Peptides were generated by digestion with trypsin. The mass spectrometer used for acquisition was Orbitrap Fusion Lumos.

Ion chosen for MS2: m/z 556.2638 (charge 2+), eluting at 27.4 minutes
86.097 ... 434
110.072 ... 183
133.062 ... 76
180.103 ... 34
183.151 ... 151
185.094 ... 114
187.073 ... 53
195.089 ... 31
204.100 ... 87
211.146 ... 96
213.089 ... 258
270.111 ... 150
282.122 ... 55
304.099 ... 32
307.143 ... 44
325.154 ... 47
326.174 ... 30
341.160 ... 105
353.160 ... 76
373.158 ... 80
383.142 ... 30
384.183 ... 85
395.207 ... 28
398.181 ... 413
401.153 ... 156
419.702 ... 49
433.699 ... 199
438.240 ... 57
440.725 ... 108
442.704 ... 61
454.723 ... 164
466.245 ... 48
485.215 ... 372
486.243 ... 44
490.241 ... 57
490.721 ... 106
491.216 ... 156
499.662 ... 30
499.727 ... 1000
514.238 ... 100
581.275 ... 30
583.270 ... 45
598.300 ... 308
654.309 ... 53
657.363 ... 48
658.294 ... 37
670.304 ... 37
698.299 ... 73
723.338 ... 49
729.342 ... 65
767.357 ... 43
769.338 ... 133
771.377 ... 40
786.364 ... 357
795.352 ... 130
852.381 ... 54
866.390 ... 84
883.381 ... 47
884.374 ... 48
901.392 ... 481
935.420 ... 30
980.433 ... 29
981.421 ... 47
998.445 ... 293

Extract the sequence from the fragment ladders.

For the precursor at m/z 556.2638 in charge state 2+, the neutral mass is 1110.513 Da.

y ions, from the C-terminus, starting at water plus a proton (19.018):
y1 133.062: +114.044 = N
y2 204.100: +71.038 = A
y3 341.160: +137.060 = H
y4 398.181: +57.021 = G
y5 485.215: +87.034 = S
y6 598.300: +113.085 = L/I
y7 729.342: +131.042 = M
y8 786.364: +57.022 = G
y9 901.392: +115.028 = D
y10 998.445: +97.053 = P
The gap from the last y ion to the whole peptide (MH+) is 113.08, which corresponds to L/I

b ions in order from the N-terminus, measured from a proton (1.007):
b2 211.146: +210.139 = a mass that would fit L/I + P
b3 326.174: +115.028 = D
b5 514.238: +188.064 = a mass that would fit G + M, or S + T
b? 771.377: +257.139 = a mass that would fit E + K, or R + T
What remains between the final b ion and the whole peptide (MH+, less water)? 322.13 = an unread stretch

Match = IPDGMISGHAN, mass (calc.) = 1110.513 Da. These steps cannot tell L from I.

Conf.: 99%
Annotated peaks:
  133.062 y1
  204.100 y2
  341.160 y3
  398.181 y4
  485.215 y5
  598.300 y6
  729.342 y7
  786.364 y8
  901.392 y9
  998.445 y10
  499.727 y10(2+)
  211.146 b2
  326.174 b3
  514.238 b5
  771.377 b8
  454.723 b9(2+)
  490.241 b10(2+)
  187.073 y2-17
  581.275 y6-17
  769.338 y8-17
  883.381 y9-18
  980.433 y10-18
  981.421 y10-17
  490.721 y10-18(2+)
  491.216 y10-17(2+)
  183.151 a2
  486.243 a5
  185.094 internal PD-28
  195.089 internal GH
  213.089 internal PD
  270.111 internal PDG
  282.122 internal SGH
  304.099 internal DGM
  353.160 internal SGHA
  395.207 internal ISGH
  401.153 internal PDGM
  86.097 Imm-L/I
  110.072 Imm-H